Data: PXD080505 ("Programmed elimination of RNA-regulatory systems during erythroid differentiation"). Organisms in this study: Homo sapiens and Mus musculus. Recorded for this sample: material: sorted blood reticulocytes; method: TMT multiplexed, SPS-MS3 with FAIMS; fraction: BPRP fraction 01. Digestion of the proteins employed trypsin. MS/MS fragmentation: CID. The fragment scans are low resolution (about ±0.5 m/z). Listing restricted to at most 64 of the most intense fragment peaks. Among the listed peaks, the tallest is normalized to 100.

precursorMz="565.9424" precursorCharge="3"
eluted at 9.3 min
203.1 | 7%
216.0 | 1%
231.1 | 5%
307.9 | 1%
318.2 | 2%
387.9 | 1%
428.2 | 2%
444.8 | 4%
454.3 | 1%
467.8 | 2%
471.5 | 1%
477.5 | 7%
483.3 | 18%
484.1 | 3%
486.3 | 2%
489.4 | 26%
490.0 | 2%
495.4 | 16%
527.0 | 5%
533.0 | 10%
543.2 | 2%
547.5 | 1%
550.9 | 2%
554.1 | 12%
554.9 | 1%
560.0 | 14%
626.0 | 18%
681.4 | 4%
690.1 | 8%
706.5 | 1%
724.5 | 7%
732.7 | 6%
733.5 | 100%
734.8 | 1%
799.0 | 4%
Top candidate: VMSQNFTNC(+57.02)HTK(+229.16)
Confidence: 0.99
Also possible: -
Modified residues: carbamidomethylation on C9 and a TMT 6/10/11-plex tag on K12 | Molecular formula: C68[13C]4H115N20[15N]O22S2 | Monoisotopic mass: 1694.8072 Da | Error: -1.0 ppm | Intensity explained: 79%
Fragment assignments:
203.1 | 7% <a2>
216.0 | 1% <unassigned>
231.1 | 5% <b2>
307.9 | 1% <unassigned>
318.2 | 2% <unassigned>
387.9 | 1% <unassigned>
428.2 | 2% <unassigned>
444.8 | 4% <y5++>
454.3 | 1% <unassigned>
467.8 | 2% <unassigned>
471.5 | 1% <unassigned>
477.5 | 7% <y2>
483.3 | 18% <y10-H2O+++>
484.1 | 3% <unassigned>
486.3 | 2% <y6-H2O++>
489.4 | 26% <y10+++>
490.0 | 2% <unassigned>
495.4 | 16% <y6++>
527.0 | 5% <unassigned>
533.0 | 10% <b9-H2O++ or y11+++>
543.2 | 2% <b5-NH3>
547.5 | 1% <unassigned>
550.9 | 2% <unassigned>
554.1 | 12% <unassigned>
554.9 | 1% <unassigned>
560.0 | 14% <unassigned>
626.0 | 18% <y8++>
681.4 | 4% <unassigned>
690.1 | 8% <y9++>
706.5 | 1% <unassigned>
724.5 | 7% <y10-H2O++>
732.7 | 6% <unassigned>
733.5 | 100% <y10++>
734.8 | 1% <unassigned>
799.0 | 4% <y11++>